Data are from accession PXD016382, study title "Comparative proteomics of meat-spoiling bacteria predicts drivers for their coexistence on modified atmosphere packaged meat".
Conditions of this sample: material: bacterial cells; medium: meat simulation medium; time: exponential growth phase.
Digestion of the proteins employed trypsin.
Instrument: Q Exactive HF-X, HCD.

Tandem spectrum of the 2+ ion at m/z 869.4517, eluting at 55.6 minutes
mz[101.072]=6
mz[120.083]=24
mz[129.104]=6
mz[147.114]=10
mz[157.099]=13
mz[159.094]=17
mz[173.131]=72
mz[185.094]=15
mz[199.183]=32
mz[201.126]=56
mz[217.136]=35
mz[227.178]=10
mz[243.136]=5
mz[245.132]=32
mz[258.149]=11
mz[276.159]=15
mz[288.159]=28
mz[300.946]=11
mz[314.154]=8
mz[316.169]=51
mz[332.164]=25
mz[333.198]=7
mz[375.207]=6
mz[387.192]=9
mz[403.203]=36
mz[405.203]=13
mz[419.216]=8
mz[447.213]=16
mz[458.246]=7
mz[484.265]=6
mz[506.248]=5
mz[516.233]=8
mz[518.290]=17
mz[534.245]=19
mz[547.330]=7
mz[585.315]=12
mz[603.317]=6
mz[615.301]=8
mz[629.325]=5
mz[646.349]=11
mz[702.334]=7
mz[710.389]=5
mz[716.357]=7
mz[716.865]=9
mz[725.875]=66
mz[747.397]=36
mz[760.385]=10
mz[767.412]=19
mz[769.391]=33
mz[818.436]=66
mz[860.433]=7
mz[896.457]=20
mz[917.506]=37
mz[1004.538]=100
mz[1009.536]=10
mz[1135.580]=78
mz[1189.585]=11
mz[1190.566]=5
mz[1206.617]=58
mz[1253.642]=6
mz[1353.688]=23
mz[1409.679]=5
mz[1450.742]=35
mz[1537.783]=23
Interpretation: TVSPFAMSVATQLEEK
Match confidence: 0.99
Elemental formula: C76H124N18O26S | Calculated monoisotopic mass: 1736.8655 Da | Intensity explained: 84% | Bond coverage: 14 of 15 | From protein: Chromosome (Plasmid) partitioning protein ParB / Stage 0 sporulation protein J (C122C_0775, A0A9Q3SXN3) | Residues: 245-260 | Taxon: Leuconostoc gasicomitatum | Neutral mass: 1736.889 Da | Residues the ladder does not order: T1-V2
Interpreted peaks:
- Q immonium, 101.07
- F immonium, 120.08
- y1-H2O, 129.10
- y1, 147.11
- int. SP-CO, 157.10
- a2, 173.13
- int. SP, 185.09
- b2, 201.13
- int. PF-CO, 217.14
- int. LE, 243.14
- int. PF, 245.13
- y2-H2O, 258.15
- y2, 276.16
- b3, 288.16
- int. SPF-H2O, 314.15
- int. PFA, 316.17
- int. SPF, 332.16
- y3-H2O, 387.19
- int. SPFA, 403.20
- y3, 405.20
- int. PFAM, 447.21
- y4, 518.29
- int. PFAMS, 534.25
- b6-H2O, 585.32
- b6, 603.32
- y5-NH3, 629.33
- y5, 646.35
- b7-H2O, 716.36
- y13-H2O²⁺, 716.87
- y13²⁺, 725.88
- y6, 747.40
- y14-H2O²⁺, 760.39
- y14²⁺, 769.39
- y7, 818.44
- y8, 917.51
- y9, 1004.54
- y10, 1135.58
- y11-NH3, 1189.59
- y11, 1206.62
- y12, 1353.69
- y13, 1450.74
- y14, 1537.78
Probably mixed in: IIDSQLSEHQAEGWLEGYTLTGR/3 at m/z 868.44, with b2 227.18, y5 547.33, y6 710.39, y7 767.41, y8 896.46